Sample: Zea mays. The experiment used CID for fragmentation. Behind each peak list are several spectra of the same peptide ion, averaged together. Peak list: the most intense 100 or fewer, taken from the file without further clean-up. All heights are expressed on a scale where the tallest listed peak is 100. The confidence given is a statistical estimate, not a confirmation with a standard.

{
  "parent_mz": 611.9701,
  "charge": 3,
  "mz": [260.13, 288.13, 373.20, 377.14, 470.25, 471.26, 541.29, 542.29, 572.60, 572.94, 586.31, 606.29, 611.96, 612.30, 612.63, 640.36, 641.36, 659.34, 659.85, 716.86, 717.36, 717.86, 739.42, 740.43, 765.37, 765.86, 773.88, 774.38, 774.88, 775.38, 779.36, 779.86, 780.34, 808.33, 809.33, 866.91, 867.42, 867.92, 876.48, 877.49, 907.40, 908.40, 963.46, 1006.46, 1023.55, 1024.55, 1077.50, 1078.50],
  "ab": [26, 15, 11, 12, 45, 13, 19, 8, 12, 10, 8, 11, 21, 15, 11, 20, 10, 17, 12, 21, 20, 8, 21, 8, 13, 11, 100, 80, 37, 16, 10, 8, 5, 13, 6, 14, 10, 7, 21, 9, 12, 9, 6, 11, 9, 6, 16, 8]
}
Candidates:
1) TWNDFFFHVVAPPEK	99%
Chemical formula: C90H120N20O22
Theoretical neutral mass: 1832.8886 Da
Matched intensity: 84%
Cleavages seen: 11 of 14
Order not fixed by the main ion series: P13-K15
Peak assignments: 260.13: a2, 288.13: b2, 373.20: y3, 377.14: NDF internal, 470.25: y4, 471.26: y4 13C, 541.29: y5, 542.29: y5 13C, 606.29: parent-NH3^3+, 611.96: parent^3+, 612.30: parent^3+ 13C, 612.63: parent^3+ 13C2, 640.36: y6, 641.36: y6 13C, 659.34: y11^2+, 659.85: y11^2+ 13C, 716.86: y12^2+, 717.36: y12^2+ 13C, 717.86: y12^2+ 13C2, 739.42: y7, 740.43: y7 13C, 765.37: y13-NH3^2+, 765.86: y13-NH3^2+ 13C, 773.88: y13^2+, 774.38: y13^2+ 13C, 774.88: y13^2+ 13C2, 775.38: y13^2+ 13C3, 866.91: y14^2+, 867.42: y14^2+ 13C, 867.92: y14^2+ 13C2, 876.48: y8, 877.49: y8 13C, 1023.55: y9, 1024.55: y9 13C